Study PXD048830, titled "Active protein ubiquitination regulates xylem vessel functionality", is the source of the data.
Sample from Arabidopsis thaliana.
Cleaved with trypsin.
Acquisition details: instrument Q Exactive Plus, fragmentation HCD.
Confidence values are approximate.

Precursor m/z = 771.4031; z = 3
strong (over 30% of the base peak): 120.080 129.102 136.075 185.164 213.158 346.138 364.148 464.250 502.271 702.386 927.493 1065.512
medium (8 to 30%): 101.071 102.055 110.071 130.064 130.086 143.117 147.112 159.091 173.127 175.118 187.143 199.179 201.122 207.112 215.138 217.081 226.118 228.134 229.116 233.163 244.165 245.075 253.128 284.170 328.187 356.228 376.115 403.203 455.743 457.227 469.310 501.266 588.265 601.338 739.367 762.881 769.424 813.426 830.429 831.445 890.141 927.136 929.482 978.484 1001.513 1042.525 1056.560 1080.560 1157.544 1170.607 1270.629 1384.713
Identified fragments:
- 185.16: a2
- 927.49: y8
- 702.39: y6
- 502.27: y4
- 464.25: y8++
- 213.16: b2
- 1157.54: y10
- 601.34: y5
- 175.12: y1
- 813.43: y13++
- 1042.53: y9
- 1270.63: y11
- 101.07: imm(Q)
- 403.20: y3
- 588.27: b5
- 376.12: internal-DEM
- 929.48: b7
- 102.06: imm(E)
- 457.23: b4
- 455.74: y8-NH3++
- 328.19: b3
- 469.31: internal-K[+114.0429]LI
ID: VLDEMVK[+114.0429]LIDDPQTVVNNR [0.99]
Chemical formula: C98H166N28O34S
Explained intensity: 39%
Bond coverage: 15 of 18
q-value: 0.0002
Order taken from the database: V1-L2, P12-Q13